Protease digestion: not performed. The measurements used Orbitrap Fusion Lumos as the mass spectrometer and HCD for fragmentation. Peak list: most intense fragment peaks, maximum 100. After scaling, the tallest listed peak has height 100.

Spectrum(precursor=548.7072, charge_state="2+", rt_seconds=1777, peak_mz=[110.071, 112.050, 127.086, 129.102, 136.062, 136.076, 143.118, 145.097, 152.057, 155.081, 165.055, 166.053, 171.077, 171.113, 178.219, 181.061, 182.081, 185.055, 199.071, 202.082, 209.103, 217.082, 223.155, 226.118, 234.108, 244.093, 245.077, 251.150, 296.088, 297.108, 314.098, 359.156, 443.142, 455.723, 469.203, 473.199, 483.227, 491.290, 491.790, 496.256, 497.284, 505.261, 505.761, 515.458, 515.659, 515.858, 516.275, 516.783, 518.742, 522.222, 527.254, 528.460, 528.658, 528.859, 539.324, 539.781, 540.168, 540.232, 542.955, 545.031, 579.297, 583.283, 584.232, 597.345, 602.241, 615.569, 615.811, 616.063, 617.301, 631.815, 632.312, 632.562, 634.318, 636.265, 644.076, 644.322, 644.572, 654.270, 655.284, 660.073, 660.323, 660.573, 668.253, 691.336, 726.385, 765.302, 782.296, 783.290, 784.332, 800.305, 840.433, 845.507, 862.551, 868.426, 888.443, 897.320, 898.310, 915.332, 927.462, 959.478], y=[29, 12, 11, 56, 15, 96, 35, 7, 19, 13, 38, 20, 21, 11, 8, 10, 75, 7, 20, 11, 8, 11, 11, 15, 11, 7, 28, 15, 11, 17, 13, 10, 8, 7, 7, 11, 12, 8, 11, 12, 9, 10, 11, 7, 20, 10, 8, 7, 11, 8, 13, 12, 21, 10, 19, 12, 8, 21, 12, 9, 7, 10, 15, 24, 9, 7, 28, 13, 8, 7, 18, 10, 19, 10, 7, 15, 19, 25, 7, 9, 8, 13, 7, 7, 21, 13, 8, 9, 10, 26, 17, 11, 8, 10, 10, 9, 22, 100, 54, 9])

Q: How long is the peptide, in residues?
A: Its length is 9 residues.

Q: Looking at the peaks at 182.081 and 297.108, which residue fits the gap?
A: A difference of 115.027 is observed; it matches aspartate (D), residue mass 115.027.

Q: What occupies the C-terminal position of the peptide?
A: Tyrosine (Y)

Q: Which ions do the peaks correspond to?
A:
* 915.33 = b(8)
* 136.08 = imm(Y)
* 182.08 = y(1)
* 800.31 = b(7)
* 654.27 = y(5)
* 898.31 = b(8)-NH3
* 540.23 = y(4)
* 171.08 = a(2)
* 199.07 = b(2)
* 297.11 = y(2)
* 765.30 = y(6)-H2O
* 314.10 = b(3)
* 296.09 = b(3)-H2O
* 473.20 = internal NKDD
* 359.16 = internal KDD
* 636.27 = y(5)-H2O
* 181.06 = b(2)-H2O
* 897.32 = b(8)-H2O
* 782.30 = b(7)-H2O
* 443.14 = b(4)
* 522.22 = y(4)-H2O
* 668.25 = b(6)-NH3

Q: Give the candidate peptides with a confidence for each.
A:
- (pyro)-QSDENKDDY [confident]

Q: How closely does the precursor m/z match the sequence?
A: The error is +0.5 ppm relative to the theoretical m/z of 548.7069.

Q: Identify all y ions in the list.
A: y1, y2, y4 and y5.